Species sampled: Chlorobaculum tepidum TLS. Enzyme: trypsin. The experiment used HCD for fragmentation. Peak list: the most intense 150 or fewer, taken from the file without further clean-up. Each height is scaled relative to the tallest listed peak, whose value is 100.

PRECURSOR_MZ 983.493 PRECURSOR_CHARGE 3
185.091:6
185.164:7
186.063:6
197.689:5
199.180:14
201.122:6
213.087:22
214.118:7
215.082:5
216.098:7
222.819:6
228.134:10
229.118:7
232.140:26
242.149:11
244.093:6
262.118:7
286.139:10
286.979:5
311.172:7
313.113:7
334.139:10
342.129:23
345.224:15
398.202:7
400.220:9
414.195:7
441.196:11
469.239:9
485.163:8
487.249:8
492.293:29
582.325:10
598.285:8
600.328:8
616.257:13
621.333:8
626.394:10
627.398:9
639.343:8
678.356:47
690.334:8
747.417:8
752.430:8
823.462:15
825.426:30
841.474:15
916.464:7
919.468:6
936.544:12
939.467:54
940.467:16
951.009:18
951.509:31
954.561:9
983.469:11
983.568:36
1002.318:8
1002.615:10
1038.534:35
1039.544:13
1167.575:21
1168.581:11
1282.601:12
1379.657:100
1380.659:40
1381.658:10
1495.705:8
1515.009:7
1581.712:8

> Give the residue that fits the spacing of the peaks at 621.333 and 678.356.
Delta = 57.023; match: glycine (G) (residue mass 57.021).

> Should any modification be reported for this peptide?
The answer is no.

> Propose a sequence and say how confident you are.
LLQSGGTLAILGDQSDPDEVNFGEFLGR
Confidence: confident

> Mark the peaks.
internal-DP-CO 185.09; a(2) 199.18; internal-EV-CO 201.12; internal-DP 213.09; internal-VN 214.12; internal-QS 216.10; internal-EV 229.12; y(2) 232.14; internal-LQ 242.15; internal-DQ 244.09; internal-NF 262.12; internal-LGD 286.14; y(5)++ 311.17; internal-FGE 334.14; internal-PDE 342.13; y(3) 345.22; internal-LGDQ 414.20; internal-PDEV 441.20; y(4) 492.29; y(5) 621.33; b(7)-H2O 639.34; y(6) 678.36; y(12)++ 690.33; b(8)-H2O 752.43; b(9)-H2O 823.46; y(7) 825.43; b(9) 841.47; b(10)-H2O 936.54; y(8) 939.47; y(8) isotope 940.47; b(10) 954.56; y(9) 1038.53; y(9) isotope 1039.54; y(10) 1167.58; y(10) isotope 1168.58; y(11) 1282.60; y(12) 1379.66; y(12) isotope 1380.66; y(12) 2nd isotope 1381.66; y(14) 1581.71

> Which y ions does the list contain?
y2, y3, y4, y5, y6, y7, y8, y9, y10, y11, y12 and y14.

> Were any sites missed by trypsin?
None present.

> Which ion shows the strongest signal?
Peak m/z 1379.657 -> y(12): the last 12 residues (PDEVNFGEFLGR), charge 1+.

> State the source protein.
Acyltransferase, HtrB/MsbB family (CT0211, Q8KFV9), residues 198 to 225.